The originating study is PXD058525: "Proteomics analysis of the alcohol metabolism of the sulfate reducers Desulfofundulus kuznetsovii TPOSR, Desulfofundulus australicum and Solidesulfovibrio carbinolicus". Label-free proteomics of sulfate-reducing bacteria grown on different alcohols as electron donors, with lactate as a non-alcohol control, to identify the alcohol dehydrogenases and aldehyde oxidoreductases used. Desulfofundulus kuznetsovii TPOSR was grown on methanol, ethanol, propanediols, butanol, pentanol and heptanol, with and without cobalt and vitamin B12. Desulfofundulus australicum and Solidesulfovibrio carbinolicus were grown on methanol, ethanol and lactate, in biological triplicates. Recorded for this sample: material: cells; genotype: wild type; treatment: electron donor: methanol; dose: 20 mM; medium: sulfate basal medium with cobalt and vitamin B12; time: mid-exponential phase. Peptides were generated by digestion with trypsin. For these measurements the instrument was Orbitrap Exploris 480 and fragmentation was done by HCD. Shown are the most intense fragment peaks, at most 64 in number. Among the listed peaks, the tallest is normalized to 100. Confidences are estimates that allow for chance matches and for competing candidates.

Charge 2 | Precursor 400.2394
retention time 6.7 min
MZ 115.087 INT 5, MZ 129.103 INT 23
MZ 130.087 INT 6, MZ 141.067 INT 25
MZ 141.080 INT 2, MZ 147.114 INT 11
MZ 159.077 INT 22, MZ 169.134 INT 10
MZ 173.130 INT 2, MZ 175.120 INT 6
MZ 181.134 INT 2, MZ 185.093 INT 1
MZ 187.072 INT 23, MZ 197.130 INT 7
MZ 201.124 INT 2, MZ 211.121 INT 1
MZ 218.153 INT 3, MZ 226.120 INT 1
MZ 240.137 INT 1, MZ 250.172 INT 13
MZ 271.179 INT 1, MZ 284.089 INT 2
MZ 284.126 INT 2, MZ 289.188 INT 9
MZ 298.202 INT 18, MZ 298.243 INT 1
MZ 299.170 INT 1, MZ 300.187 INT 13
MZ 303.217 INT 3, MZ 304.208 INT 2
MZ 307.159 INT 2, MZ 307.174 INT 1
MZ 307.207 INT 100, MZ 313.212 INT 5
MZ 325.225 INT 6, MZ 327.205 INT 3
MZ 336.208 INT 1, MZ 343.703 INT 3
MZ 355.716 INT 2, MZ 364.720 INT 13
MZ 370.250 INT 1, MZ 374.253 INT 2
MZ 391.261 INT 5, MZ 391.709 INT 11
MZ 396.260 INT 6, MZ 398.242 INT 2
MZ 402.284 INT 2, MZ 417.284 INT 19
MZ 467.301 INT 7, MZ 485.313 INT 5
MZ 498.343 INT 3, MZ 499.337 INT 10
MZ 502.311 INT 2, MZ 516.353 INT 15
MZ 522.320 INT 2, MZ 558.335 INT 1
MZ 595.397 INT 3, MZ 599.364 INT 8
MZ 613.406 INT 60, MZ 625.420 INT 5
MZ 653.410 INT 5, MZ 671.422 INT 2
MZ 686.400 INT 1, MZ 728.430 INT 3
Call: ADPVKAAK [0.99]
Elemental formula: C35H62N10O11; Mass error: +5.4 ppm; Explained intensity: 66%; Cleavages seen: 7 of 7; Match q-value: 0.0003; Protein: Periplasmic [NiFe] hydrogenase large subunit (C3Y92_13770, A0A4V0YR16); Neutral mass: 798.464 Da
Assigned peaks: {"y1-H2O": 129.103, "y1-NH3": 130.087, "y1": 147.114, "a2": 159.077, "int. PV-CO": 169.134, "b2": 187.072, "int. PV": 197.130, "y2-NH3": 201.124, "y2": 218.153, "y3-H2O": 271.179, "b3": 284.126, "y3": 289.188, "y6^2": 307.207, "int. PVK": 325.225, "y7-H2O^2": 355.716, "y7^2": 364.720, "int. VKAA": 370.250, "int. PVKA": 396.260, "y4": 417.284, "int. PVKAA": 467.301, "y5": 516.353, "y6": 613.406, "y7": 728.430}